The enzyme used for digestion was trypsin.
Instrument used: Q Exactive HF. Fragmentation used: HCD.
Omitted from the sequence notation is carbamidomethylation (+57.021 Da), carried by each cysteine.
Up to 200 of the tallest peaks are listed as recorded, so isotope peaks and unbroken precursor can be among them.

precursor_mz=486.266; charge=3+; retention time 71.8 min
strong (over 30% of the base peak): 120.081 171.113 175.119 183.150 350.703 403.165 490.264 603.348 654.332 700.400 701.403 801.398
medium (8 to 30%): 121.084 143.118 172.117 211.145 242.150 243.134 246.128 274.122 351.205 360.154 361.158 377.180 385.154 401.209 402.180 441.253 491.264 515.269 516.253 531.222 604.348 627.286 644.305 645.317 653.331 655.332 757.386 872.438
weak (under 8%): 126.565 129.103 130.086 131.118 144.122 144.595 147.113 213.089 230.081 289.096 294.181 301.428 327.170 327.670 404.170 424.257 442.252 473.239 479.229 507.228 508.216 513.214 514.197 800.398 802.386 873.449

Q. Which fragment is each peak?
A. 175.119 y1 +R, 377.180 y3 +SD, 490.264 y4 +L, 603.348 y5 +I, 700.400 y6 +P, 350.703 y6²⁺, 242.150 b2 +LQ, 402.180 b3 +C, 515.269 b4 +L, 644.305 b5 +E, 757.386 b6 +I, 360.154 y3-NH3, 473.239 y4-NH3, 385.154 b3-NH3, 627.286 b5-NH3, 183.150 int. IP-CO, 211.145 int. IP, 243.134 int. LE, 246.128 int. CL-CO, 274.122 int. CL, 289.096 int. QC, 403.165 int. CLE, 516.253 int. CLEI, 531.222 int. QCLE, 351.205 y6²⁺+i, 404.170 int. CLE+i, 491.264 y4+i, 604.348 y5+i, 701.403 y6+i

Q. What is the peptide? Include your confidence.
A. LQCLEIPILSDR - 99%

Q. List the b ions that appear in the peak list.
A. b2, b3, b4, b5 and b6.

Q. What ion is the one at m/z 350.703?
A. What appears at m/z 350.703 is y6²⁺, namely the last 6 residues (PILSDR), charge 2+.

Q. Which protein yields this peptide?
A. Serine protease 59, tandem duplicate 2 isoform X1 (prss59.2, A0AC58HF42), residues 168 to 179; number of other genes with the same peptide: 1.